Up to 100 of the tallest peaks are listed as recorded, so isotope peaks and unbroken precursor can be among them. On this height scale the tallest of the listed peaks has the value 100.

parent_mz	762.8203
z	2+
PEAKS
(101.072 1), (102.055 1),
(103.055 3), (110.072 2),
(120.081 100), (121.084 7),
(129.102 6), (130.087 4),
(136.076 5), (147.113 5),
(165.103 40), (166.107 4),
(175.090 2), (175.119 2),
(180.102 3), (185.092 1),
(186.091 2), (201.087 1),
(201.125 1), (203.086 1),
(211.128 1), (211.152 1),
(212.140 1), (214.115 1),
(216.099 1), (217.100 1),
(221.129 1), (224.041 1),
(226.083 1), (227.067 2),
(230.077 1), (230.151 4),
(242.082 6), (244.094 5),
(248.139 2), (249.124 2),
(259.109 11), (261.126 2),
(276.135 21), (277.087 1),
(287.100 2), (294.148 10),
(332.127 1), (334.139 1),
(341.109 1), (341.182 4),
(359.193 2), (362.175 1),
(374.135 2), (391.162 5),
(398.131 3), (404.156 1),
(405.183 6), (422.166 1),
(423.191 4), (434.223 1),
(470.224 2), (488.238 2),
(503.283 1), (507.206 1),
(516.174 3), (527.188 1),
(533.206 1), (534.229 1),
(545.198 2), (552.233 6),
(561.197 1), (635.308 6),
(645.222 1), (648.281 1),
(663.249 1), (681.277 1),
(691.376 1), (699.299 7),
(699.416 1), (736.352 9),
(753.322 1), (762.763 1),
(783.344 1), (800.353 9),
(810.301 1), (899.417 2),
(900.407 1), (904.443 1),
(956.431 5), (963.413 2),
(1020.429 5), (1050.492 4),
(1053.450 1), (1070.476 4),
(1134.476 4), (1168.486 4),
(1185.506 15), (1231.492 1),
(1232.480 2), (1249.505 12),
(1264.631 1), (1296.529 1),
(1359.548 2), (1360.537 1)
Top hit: FQDNGYTFEEM[Oxidation]K, 0.99
Elemental formula: C67H93N15O24S | Precursor mass error: +1.4 ppm | Intensity explained: 71% | Cleavages seen: 10 of 11 | Protein: Aspartate-semialdehyde dehydrogenase (asd, Q04797) | Residues: 210-221 | Observed mass: 1523.626 Da | Residues whose order the peaks leave open: F1-Q2
Fragment ions: imm. F (120.081) | b2 (276.135) | y10-CH4SO (1185.506) | y10 (1249.505) | b2-NH3 (259.109) | y2 (294.148) | y6 (800.353) | y6-CH4SO (736.352) | y5 (699.299) | imm. F iso1 (121.084) | y3-H2O (405.183) | y1-H2O (129.102) | y5-CH4SO (635.308) | y4 (552.233) | y1 (147.113) | y8-CH4SO (956.431) | int. QD (244.094) | imm. Y (136.076) | y8 (1020.429) | b3 (391.162) | y3 (423.191) | y9-CH4SO (1070.476) | y9 (1134.476) | y1-NH3 (130.087) | y2-CH4SO (230.151) | y3-CH4SO (359.193) | b5-NH3 (545.198) | y11-H2O (1359.548) | int. DNG (287.100) | y7-CH4SO (899.417) | int. TF (249.124) | a2 (248.139) | y4-CH4SO (488.238) | y7 (963.413) | b3-NH3 (374.135) | y10-NH3 (1232.480) | y4-H2O (534.229) | int. DN (230.077) | imm. E (102.055) | int. TFEE (507.206) | imm. Q (101.072) | int. EM[Oxidation] (277.087) | int. TF-CO (221.129) | int. QD-CO (216.099) | b10 (1231.492)

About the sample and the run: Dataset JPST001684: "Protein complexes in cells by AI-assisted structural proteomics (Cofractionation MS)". Organism(s): Bacillus subtilis subsp. subtilis str. 168. Sample conditions: strain: 168. Digestion of the proteins employed trypsin. The spectra were recorded on Q Exactive.